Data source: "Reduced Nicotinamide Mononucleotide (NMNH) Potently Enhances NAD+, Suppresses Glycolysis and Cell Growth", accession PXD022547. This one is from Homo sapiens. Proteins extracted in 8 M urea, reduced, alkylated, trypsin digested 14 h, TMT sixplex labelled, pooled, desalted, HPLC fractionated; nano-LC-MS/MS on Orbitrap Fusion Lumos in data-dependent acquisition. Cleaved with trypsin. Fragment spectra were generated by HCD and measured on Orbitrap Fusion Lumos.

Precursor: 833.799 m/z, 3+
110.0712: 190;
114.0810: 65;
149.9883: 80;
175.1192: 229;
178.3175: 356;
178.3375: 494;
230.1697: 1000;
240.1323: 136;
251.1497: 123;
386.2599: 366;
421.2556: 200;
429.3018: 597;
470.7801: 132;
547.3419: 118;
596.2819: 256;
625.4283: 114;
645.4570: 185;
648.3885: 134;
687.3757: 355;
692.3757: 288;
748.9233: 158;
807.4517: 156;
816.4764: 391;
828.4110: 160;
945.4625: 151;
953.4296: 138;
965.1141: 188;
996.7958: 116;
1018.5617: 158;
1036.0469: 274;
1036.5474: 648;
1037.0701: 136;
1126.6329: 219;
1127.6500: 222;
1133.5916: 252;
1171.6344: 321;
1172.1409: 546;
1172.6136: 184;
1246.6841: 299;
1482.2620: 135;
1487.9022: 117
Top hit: AK[TMT6plex]PVWYAGRDPAAAPATGNK[TMT6plex] - 0.90
Modified residues: a TMT 6/10/11-plex tag on K2 and a TMT 6/10/11-plex tag on K20; Formula: C108[13C]8H181N29[15N]2O30; Calculated mass: 2498.3800 Da; Cleavages seen: 6 of 19; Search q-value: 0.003; Organism: Homo sapiens; Observed mass: 2498.375 Da; Residues whose order the peaks leave open: A1-K2, P3-V4, W5-D10, P11-A14, P15-A16, G18-K20
Fragment assignments: 547.3419 (y3); 648.3885 (y4); 816.4764 (y6); 1126.6329 (y10); 1036.0469 (y18²⁺); 429.3018 (b2); 625.4283 (b4); 687.3757 (b10²⁺); 470.7801 (y8-H2O²⁺); 240.1323 (internal-PAA); 230.1697 (intact tag); 1036.5474 (y18²⁺ iso1)